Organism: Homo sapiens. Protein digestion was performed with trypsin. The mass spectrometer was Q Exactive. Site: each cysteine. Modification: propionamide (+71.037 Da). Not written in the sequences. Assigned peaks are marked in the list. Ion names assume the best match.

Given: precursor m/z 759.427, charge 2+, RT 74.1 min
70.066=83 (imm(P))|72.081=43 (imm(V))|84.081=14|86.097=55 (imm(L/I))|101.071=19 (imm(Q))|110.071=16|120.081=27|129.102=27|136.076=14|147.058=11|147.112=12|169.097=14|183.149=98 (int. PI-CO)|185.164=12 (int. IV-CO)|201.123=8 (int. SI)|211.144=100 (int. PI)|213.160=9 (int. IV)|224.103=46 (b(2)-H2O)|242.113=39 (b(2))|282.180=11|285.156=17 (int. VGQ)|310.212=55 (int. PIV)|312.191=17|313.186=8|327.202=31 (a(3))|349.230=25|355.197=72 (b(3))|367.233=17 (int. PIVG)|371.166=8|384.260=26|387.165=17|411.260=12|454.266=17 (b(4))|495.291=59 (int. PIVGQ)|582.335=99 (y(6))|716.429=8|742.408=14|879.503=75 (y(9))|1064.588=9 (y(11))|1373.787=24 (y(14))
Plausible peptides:
1. [Carbamyl]-TPIVGQPSIPGGPVR (0.40)
Measured neutral mass: 1516.839 Da